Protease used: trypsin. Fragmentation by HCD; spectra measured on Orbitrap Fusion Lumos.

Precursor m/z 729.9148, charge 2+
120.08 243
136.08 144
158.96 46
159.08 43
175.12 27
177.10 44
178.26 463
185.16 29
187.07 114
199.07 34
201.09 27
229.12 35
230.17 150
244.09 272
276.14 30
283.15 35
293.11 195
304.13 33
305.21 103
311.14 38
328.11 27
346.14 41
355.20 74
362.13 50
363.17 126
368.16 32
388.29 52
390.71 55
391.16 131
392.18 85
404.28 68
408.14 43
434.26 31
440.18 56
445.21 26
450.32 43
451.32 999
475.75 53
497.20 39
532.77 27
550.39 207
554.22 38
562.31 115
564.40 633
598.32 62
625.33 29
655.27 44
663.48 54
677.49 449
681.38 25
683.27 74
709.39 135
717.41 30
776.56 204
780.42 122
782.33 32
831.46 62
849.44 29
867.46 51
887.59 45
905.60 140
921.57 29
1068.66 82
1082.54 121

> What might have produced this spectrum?
DAGFYEVILK(+304.21) (confidence 99%)

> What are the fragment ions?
{"451.32": "y1+", "564.40": "y2+", "677.49": "y3+", "776.56": "y4+", "905.60": "y5+", "1068.66": "y6+", "187.07": "b2+", "244.09": "b3+", "391.16": "b4+", "554.22": "b5+", "683.27": "b6+", "782.33": "b7+", "887.59": "y5-H2O+", "159.08": "a2+", "363.17": "a4+", "655.27": "a6+", "229.12": "int EV", "276.14": "int AGF", "283.15": "int FY-CO", "293.11": "int YE", "311.14": "int FY", "368.16": "int GFY", "392.18": "int YEV", "440.18": "int FYE", "497.20": "int GFYE", "120.08": "imm. F", "136.08": "imm. Y", "305.21": "intact tag"}

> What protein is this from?
Myomesin-1 (Myom1, Q62234), residues 1404 to 1413.

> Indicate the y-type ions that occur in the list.
y1, y2, y3, y4, y5 and y6.

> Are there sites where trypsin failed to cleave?
Missed sites: 0.

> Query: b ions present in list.
b2, b3, b4, b5, b6 and b7.